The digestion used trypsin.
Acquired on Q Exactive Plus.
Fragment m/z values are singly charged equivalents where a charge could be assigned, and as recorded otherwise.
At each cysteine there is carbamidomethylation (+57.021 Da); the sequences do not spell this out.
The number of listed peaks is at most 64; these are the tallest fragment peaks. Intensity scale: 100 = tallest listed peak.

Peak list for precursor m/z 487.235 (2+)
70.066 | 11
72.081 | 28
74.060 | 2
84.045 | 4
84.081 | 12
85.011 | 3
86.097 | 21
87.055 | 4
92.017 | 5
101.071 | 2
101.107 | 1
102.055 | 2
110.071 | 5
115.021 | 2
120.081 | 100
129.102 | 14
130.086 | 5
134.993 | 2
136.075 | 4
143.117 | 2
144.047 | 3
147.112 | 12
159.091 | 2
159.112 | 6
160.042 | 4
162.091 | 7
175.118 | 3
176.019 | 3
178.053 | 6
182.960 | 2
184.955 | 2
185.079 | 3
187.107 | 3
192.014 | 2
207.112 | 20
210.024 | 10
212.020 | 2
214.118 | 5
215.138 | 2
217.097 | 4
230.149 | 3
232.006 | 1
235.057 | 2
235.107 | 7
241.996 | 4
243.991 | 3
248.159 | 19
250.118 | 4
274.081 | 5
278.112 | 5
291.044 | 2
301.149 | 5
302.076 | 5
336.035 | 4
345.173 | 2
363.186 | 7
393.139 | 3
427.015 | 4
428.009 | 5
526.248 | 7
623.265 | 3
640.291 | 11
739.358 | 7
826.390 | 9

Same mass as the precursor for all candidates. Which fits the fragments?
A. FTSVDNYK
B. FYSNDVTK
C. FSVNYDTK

Choice C, FSVNYDTK.

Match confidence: very high, 99%
Annotation:
imm. V: 72.081
imm. T: 74.060
imm. K-NH3: 84.081
imm. N: 87.055
imm. K: 101.107
imm. F: 120.081
y1-H2O: 129.102
y1-NH3: 130.086
imm. Y: 136.075
y1: 147.112
int. SV-CO: 159.112
int. SV: 187.107
a2: 207.112
int. VN: 214.118
b2-H2O: 217.097
y2-H2O: 230.149
b2: 235.107
y2: 248.159
int. NY-CO: 250.118
int. NY: 278.112
int. SVN: 301.149
y3-H2O: 345.173
y3: 363.186
int. NYD: 393.139
y4: 526.248
y5-NH3: 623.265
y5: 640.291
y6: 739.358
y7: 826.390